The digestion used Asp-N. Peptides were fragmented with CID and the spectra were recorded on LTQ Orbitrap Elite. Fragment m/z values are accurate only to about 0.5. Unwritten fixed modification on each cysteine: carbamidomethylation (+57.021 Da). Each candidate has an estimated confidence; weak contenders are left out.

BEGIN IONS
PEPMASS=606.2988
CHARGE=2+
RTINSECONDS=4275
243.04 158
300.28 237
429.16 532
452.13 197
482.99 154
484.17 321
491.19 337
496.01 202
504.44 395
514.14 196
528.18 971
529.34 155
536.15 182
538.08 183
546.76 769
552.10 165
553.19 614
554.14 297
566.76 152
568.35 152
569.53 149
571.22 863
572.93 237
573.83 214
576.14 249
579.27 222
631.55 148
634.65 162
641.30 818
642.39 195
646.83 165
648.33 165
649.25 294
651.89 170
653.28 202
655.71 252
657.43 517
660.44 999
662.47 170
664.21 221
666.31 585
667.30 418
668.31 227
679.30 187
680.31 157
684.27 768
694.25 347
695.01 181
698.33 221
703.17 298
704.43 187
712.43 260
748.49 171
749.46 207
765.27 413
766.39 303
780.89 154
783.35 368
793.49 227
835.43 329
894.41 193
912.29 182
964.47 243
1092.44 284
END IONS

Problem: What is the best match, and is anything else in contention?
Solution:
1. DALEVIGHEQT | 99%

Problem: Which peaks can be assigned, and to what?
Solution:
  514.14 y4
  571.22 y5
  684.27 y6
  783.35 y7
  912.29 y8
  429.16 b4
  528.18 b5
  641.30 b6
  698.33 b7
  835.43 b8
  964.47 b9
  1092.44 b10
  546.76 b10++
  894.41 y8-H2O
  529.34 b5 isotope
  642.39 b6 isotope